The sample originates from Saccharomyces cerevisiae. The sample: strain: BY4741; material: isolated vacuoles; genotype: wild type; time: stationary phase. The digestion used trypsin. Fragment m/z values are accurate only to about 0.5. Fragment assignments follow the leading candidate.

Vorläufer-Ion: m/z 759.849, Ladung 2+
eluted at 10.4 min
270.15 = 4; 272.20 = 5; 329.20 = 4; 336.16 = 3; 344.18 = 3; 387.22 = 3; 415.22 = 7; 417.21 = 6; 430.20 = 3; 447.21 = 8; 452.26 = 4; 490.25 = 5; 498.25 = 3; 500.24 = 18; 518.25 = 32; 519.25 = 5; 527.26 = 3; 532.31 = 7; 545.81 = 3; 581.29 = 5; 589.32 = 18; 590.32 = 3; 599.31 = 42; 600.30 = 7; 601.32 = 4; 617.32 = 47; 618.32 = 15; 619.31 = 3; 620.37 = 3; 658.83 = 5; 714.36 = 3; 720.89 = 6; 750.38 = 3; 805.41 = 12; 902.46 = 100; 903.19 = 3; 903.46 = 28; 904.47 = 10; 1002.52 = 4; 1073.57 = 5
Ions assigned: y4 (532.31), y7 +GTD (805.41), y8 +P (902.46), y12(2+) (658.83), b4 (447.21), b5 +A (518.25), b6 +V (617.32), b7 +P (714.36), b4-17 (430.20), b5-18 (500.24), b6-18 (599.31), a5 (490.25), a6 (589.32), b5 isotope (519.25), b6 isotope (618.32)
Candidate peptides:
- TTEDAVPGTDEEVR: probable, 90%
Modifications: none
Calculated monoisotopic mass: 1517.6845 Da
Specificity: one end was not made by the enzyme
Stretches of unproven order: E3-D4, G8-D10, E11-R14